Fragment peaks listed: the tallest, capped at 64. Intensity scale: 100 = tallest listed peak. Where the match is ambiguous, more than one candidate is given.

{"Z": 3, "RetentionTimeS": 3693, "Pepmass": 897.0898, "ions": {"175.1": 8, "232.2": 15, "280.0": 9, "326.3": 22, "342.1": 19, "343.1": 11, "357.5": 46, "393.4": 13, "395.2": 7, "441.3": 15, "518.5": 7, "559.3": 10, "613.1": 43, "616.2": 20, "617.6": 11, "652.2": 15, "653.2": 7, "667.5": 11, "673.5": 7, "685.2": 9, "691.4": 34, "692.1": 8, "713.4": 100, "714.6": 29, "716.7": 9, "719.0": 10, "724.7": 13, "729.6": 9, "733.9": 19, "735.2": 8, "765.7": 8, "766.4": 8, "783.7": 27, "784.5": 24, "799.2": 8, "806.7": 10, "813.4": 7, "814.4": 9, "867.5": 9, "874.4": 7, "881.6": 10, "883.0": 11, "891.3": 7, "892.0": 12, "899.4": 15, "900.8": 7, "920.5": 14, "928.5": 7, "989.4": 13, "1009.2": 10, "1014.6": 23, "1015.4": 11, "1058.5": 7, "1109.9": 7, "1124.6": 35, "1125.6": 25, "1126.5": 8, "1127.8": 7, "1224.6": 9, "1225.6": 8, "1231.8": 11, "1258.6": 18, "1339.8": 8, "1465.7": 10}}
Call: LGRPVEIDDEPEDPLDDAPGPTEGR
Chance of being right: 0.99
Molecular formula: C113H177N31O45
Backbone bonds with an ion: 11 of 24
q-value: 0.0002
Observed mass: 2688.248 Da
Ion assignments:
- y1, 175.1
- y2, 232.2
- y7++, 357.5
- y5, 559.3
- y12++, 613.1
- y6, 616.2
- y7, 713.4
- y7 isotope, 714.6
- y14++, 735.2
- y8-H2O, 766.4
- y15++, 783.7
- y8, 784.5
- prec-H2O+++, 891.3
- y9, 899.4
- b18++, 989.4
- y10, 1014.6
- y10 isotope, 1015.4
- b10, 1124.6
- b10 isotope, 1125.6
- y12, 1224.6
- y12 isotope, 1225.6
- b13, 1465.7

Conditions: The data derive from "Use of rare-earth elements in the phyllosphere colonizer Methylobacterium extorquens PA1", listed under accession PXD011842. The biological source of the sample is Methylorubrum extorquens PA1. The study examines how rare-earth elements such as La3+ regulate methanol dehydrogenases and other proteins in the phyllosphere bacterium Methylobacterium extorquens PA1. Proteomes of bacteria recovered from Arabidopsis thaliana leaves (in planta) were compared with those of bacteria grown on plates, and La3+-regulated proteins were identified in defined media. The sample: strain: PA1; material: bacterial cells. The protease here was trypsin. Spectra from Orbitrap Fusion, fragmentation method HCD. MS2 resolution: low (0.5 m/z tolerance).